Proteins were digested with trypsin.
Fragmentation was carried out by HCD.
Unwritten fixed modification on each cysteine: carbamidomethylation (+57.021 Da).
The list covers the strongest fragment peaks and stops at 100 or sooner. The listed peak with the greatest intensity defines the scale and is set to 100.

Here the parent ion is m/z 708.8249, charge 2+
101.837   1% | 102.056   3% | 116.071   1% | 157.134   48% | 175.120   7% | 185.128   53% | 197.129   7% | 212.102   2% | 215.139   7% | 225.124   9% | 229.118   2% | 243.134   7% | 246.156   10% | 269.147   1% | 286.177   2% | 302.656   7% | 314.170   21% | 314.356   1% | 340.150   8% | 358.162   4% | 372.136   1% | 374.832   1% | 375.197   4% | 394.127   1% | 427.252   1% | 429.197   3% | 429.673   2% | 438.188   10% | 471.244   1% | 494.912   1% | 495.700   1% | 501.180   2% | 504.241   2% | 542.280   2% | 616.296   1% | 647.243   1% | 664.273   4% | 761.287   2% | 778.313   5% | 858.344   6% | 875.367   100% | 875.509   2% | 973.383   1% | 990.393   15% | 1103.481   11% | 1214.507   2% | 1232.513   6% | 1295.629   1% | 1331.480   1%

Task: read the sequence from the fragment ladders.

The neutral mass of the precursor (m/z 708.8249, 2+) is 1415.635 Da.

The y series is read from the C-terminus and starts from water plus a proton (19.018):
y1 175.120: +156.102 = R
y2 246.156: +71.036 = A
y3 375.197: +129.041 = E
y4 504.241: +129.044 = E
y5 664.273: +160.032 = C(+57.02)
y6 778.313: +114.040 = N
y7 875.367: +97.054 = P
y8 990.393: +115.026 = D
y9 1103.481: +113.088 = L/I
y10 1232.513: +129.032 = E
From the last y ion up to MH+: 184.13 = tentatively A + L/I, order unknown

b ladder (N-terminus first), start = proton (1.007):
b2 185.128: +184.121 = tentatively A + L/I, order unknown
b3 314.170: +129.042 = E
b4 427.252: +113.082 = L/I
b5 542.280: +115.028 = D

From these steps alone: {184.121}ELDPNCEEAR. Each L may be isoleucine.

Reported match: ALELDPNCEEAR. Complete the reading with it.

AL accounts for the 184.121 gap (calc. 184.121).
Its calculated mass is 1415.635 Da, and the precursor gives 1415.635.

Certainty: secure, 99%
Marked peaks: 102.056 immonium E, 157.134 a2+, 175.120 y1+, 185.128 b2+, 212.102 internal PN, 215.139 internal LE-CO, 225.124 internal LE-H2O, 229.118 internal LD, 243.134 internal LE, 246.156 y2+, 286.177 a3+, 314.170 b3+, 340.150 internal ELD-H2O, 358.162 internal ELD, 372.136 internal PNC, 375.197 y3+, 427.252 b4+, 429.673 y7-NH3++, 438.188 y7++, 471.244 internal LELD, 495.700 y8++, 504.241 y4+, 542.280 b5+, 647.243 y5-NH3+, 664.273 y5+, 761.287 y6-NH3+, 778.313 y6+, 858.344 y7-NH3+, 875.367 y7+, 990.393 y8+, 1103.481 y9+, 1214.507 y10-H2O+, 1232.513 y10+